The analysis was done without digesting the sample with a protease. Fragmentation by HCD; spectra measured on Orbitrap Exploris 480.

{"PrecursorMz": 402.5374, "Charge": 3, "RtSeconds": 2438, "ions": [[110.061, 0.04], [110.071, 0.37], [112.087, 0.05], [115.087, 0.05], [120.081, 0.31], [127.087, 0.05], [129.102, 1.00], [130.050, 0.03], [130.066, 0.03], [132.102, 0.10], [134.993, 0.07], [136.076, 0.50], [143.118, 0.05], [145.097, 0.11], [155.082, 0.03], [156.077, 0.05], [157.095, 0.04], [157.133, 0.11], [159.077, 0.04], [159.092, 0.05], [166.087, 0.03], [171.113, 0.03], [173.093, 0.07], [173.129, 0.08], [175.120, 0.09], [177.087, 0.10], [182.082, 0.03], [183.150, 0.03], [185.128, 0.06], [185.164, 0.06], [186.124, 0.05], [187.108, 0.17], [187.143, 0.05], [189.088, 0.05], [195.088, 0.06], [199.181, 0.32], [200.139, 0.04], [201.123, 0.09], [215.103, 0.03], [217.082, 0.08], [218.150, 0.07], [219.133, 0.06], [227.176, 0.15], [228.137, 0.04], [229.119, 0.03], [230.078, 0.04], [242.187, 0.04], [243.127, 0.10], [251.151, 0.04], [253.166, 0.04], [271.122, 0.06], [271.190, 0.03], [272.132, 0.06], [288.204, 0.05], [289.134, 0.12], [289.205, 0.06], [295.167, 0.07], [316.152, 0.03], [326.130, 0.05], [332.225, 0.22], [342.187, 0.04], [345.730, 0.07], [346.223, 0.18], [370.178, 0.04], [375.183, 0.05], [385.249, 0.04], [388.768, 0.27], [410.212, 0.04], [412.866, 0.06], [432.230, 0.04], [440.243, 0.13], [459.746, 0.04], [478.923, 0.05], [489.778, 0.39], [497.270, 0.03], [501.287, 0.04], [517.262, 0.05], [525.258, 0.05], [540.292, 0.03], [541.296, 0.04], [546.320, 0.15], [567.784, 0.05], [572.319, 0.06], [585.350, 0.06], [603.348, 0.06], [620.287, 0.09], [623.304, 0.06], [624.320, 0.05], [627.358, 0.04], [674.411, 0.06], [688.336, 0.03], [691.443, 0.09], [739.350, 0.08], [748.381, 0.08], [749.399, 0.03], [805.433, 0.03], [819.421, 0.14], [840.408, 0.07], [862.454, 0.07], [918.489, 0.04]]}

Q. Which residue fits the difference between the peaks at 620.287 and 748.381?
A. The residue matching the gap of 128.094 is lysine (K), residue mass 128.095.

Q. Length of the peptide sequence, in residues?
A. 11 residues in total.

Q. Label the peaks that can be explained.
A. {"132.10": "y1 +L", "295.17": "y2 +Y", "432.23": "y3 +H", "620.29": "y5 +GM", "748.38": "y6 +K", "819.42": "y7 +A", "410.21": "y7++", "918.49": "y8 +V", "459.75": "y8++", "517.26": "y9++ +D", "567.78": "y10++ +T", "173.09": "b2 +AT", "155.08": "b2-H2O", "145.10": "a2", "316.15": "internal-TDV", "326.13": "internal-GMH", "110.07": "imm. H", "136.08": "imm. Y"}

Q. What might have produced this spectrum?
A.
#1 ATDVAKGMHYL, very strong

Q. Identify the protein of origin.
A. Mitogen-activated protein kinase kinase kinase 20 (MAP3K20, Q9NYL2, Homo sapiens), residues 111 to 121.

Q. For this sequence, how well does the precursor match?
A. Theoretical m/z = 402.5376, thus error = -0.6 ppm.

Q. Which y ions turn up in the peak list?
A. y1, y2, y3, y5, y6, y7, y8, y9 and y10.

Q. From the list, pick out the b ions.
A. b2.